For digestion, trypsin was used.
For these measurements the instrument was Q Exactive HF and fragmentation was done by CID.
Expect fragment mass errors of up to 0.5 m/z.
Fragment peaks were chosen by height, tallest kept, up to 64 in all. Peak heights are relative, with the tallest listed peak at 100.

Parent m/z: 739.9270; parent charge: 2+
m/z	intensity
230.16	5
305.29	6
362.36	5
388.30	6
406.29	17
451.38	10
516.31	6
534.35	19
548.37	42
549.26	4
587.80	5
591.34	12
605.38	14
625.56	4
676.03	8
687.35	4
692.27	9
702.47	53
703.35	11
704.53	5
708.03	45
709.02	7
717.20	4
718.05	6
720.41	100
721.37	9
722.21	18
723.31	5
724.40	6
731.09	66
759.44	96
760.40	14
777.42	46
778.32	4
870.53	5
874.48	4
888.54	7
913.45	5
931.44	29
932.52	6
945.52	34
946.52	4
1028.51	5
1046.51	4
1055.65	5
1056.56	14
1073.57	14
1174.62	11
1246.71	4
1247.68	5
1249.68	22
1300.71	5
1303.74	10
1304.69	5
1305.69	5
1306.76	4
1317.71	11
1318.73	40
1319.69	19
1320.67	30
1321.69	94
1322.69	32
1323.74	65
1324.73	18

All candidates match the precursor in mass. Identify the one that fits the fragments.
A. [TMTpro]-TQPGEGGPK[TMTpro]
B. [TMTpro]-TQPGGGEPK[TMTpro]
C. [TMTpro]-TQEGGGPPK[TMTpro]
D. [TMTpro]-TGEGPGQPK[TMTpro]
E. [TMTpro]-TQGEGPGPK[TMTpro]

Best fit: E
Matching b and y ions: 10 for A, 8 for B, 12 for C, 7 for D and 16 for E.

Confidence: secure
Marked peaks: 406.29 b1 | 451.38 y1 | 516.31 b2-H2O | 534.35 b2 | 548.37 y2 | 549.26 y2 iso1 | 591.34 b3 | 605.38 y3 | 702.47 y4 | 720.41 b4 | 721.37 b4 iso1 | 731.09 precursor-H2O(2+) | 759.44 y5 | 777.42 b5 | 778.32 b5 iso1 | 870.53 y6-H2O | 874.48 b6 | 888.54 y6 | 913.45 b7-H2O | 931.44 b7 | 932.52 b7 iso1 | 945.52 y7 | 946.52 y7 iso1 | 1028.51 b8 | 1055.65 y8-H2O | 1056.56 y8-NH3 | 1073.57 y8